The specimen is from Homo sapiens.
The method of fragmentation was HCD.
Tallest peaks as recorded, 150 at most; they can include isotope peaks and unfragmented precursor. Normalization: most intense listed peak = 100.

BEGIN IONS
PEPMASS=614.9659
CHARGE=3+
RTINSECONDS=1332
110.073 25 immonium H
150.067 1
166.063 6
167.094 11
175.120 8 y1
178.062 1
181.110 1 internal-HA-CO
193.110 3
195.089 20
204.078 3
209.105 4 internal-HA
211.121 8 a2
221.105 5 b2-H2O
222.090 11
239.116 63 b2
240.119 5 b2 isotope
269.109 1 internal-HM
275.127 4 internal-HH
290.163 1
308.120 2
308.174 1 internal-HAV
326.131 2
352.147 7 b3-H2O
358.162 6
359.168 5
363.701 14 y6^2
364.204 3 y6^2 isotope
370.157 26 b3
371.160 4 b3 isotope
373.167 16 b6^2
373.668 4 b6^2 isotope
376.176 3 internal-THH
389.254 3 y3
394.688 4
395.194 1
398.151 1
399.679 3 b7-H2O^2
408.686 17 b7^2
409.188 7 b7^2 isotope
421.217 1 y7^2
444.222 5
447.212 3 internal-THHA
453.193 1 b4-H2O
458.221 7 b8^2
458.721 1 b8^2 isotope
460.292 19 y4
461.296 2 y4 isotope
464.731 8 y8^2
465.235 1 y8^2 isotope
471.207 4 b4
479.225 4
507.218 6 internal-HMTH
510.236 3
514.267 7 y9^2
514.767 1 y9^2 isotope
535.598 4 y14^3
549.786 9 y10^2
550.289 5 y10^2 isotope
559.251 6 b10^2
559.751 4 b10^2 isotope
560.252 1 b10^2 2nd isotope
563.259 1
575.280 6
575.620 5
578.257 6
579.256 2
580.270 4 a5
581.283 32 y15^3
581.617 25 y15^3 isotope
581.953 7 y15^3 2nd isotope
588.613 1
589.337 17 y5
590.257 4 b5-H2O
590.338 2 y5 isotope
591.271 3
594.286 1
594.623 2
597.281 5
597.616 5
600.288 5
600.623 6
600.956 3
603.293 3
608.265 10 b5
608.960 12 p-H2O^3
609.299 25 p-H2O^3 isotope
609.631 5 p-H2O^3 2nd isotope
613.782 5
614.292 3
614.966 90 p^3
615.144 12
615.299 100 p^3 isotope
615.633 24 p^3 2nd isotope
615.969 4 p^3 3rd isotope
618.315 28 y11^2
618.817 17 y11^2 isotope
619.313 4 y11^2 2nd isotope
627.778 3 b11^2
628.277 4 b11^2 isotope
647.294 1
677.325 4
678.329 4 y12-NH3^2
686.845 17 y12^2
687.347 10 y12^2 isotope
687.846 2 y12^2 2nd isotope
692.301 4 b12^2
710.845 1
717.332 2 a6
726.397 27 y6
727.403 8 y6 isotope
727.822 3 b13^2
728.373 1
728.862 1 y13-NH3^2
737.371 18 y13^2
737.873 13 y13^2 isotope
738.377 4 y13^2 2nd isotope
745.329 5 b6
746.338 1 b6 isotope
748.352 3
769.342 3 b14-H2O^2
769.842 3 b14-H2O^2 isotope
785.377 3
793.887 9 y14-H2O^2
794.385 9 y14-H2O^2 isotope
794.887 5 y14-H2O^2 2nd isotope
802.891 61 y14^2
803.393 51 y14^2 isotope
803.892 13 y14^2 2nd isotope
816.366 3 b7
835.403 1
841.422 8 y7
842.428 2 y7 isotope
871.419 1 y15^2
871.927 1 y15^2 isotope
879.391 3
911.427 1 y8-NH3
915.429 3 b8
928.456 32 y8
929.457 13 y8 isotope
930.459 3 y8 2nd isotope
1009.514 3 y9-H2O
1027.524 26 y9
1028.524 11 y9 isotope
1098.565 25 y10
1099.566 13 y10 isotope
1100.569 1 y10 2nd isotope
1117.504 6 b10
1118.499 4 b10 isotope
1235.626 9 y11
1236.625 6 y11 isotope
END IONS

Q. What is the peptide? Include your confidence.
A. THMTHHAVSDHEATLR [99%]